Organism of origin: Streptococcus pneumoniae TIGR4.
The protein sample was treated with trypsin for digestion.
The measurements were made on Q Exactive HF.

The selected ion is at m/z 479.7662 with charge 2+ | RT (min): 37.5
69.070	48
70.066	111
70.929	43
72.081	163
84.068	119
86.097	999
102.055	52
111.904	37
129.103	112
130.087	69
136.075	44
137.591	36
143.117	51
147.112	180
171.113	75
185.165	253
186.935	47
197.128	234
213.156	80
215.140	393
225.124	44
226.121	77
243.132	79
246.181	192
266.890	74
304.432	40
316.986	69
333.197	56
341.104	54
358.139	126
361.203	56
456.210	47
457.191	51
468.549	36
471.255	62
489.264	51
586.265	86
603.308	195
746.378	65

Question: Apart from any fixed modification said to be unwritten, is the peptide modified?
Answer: No, nothing to report.

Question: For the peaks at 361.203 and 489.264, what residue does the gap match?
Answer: The gap equals 128.061 and corresponds to glutamine (Q), which has a residue mass of 128.059.

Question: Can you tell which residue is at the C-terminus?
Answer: Lysine (K).

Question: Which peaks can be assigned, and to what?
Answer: 72.081 [imm(V)]; 86.097 [imm(L/I)]; 102.055 [a1]; 129.103 [y1-H2O]; 130.087 [y1-NH3]; 147.112 [y1]; 215.140 [a2]; 225.124 [b2-H2O]; 243.132 [b2]; 246.181 [y2]; 361.203 [y3]; 471.255 [p-NH3++]; 489.264 [y4]; 603.308 [y5]

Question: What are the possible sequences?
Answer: ELINQDVK, probability 0.99

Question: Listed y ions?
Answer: y1, y2, y3, y4 and y5.

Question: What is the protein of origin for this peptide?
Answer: Peptidoglycan-N-acetylglucosamine deacetylase (pgdA, Q8DP63), residues 94 to 101.

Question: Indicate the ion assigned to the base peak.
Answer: The ion imm(L/I) gives the peak at m/z 86.097; it corresponds to the immonium ion of leucine or isoleucine.

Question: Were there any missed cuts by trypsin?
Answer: Zero missed sites.